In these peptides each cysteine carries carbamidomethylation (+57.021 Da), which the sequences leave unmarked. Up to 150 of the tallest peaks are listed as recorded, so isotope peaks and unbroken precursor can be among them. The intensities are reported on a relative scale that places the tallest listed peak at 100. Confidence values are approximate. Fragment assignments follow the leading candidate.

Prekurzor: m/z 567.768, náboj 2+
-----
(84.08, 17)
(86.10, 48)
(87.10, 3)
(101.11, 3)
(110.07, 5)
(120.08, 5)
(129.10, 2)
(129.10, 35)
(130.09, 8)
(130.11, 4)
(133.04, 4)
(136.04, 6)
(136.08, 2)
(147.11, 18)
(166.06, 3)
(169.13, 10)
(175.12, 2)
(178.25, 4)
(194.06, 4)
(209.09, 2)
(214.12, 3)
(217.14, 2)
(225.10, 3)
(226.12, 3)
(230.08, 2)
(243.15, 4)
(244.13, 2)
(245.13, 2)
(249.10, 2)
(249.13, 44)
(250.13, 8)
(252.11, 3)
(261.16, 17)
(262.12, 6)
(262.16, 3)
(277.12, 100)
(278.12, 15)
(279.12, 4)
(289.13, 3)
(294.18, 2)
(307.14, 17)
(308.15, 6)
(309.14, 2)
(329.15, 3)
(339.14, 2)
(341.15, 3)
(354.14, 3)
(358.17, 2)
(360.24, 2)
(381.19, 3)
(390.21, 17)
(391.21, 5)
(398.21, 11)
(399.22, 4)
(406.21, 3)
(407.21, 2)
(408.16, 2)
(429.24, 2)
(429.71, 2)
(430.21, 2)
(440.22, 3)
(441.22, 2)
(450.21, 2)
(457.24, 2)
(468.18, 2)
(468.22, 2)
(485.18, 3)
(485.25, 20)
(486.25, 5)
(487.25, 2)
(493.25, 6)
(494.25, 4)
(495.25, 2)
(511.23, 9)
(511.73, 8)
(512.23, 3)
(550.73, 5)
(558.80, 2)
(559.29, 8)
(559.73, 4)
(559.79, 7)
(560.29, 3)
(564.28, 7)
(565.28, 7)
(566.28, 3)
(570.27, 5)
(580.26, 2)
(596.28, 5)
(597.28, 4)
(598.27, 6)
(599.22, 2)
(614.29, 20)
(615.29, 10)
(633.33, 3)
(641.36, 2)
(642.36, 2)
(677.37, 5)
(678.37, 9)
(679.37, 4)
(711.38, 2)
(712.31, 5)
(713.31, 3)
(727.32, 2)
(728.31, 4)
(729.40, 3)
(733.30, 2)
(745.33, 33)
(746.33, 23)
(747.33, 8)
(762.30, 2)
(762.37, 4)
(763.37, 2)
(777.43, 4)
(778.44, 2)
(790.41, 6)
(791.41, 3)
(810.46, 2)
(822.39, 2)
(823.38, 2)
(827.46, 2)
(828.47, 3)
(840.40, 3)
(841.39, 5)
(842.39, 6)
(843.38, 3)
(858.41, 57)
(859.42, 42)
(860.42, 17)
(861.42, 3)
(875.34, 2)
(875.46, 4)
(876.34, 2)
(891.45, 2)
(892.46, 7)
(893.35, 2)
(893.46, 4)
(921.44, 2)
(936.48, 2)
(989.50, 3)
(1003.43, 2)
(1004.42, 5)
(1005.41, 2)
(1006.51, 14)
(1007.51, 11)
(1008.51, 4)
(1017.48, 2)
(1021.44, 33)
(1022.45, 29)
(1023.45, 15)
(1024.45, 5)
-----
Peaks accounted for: immonium K-NH3 (84.08); immonium L/I (86.10); immonium L/I M+1 (87.10); immonium K (101.11); immonium H (110.07); y1-H2O (129.10); y1-NH3 (130.09); y1-H2O M+1 (130.11); y1 (147.11); int(LM-CO) (217.14); int(SH) (225.10); y2-H2O (243.15); y2-NH3 (244.13); int(LM) (245.13); a2 (249.13); a2 M+1 (250.13); int(HN) (252.11); y2 (261.16); y2 M+1 (262.16); b2 (277.12); b2 M+1 (278.12); int(SHN) (339.14); int(ESH) (354.14); y3-NH3 (381.19); b3 (390.21); b3 M+1 (391.21); y3 (398.21); y3 M+1 (399.22); int(M[Dioxidation]LM) (408.16); y7²⁺ (429.71); y7²⁺ M+1 (430.21); int(ESHN) (468.18); y4-NH3 (468.22); int(MESH) (485.18); y4 (485.25); y4 M+1 (486.25); y4 M+2 (487.25); y8²⁺ (511.23); y8²⁺ M+1 (511.73); y8²⁺ M+2 (512.23); y5-H2O (596.28); y5-H2O M+1 (597.28); y5 (614.29); y5 M+1 (615.29); y6-H2O (727.32); y6 (745.33); y6 M+1 (746.33); y6 M+2 (747.33); y7-H2O (840.40); y7-NH3 (841.39); y7 (858.41); y7 M+1 (859.42); y7 M+2 (860.42); y7 M+3 (861.42); y8-H2O (1003.43); y8-NH3 (1004.42); y8 (1021.44); y8 M+1 (1022.45); y8 M+2 (1023.45); y8 M+3 (1024.45)
Proposed sequence: IM[Dioxidation]LMESHNK (highly likely)
Molecular formula: C46H79N13O16S2
Calculated monoisotopic mass: 1133.5209 Da
Intensity explained: 69%
Bond coverage: 8 of 8
Observed mass: 1133.521 Da
Order taken from the database: none

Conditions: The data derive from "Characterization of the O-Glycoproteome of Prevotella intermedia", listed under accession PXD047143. Origin (species): Prevotella intermedia ATCC 25611 = DSM 20706. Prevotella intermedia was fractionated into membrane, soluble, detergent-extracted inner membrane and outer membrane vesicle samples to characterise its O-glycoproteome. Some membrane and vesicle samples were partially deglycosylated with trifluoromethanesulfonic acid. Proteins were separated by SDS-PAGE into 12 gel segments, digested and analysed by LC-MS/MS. Conditions of this sample: strain: ATCC 25611. The proteins had been digested by trypsin. Tandem mass spectra were obtained on Orbitrap Fusion Lumos.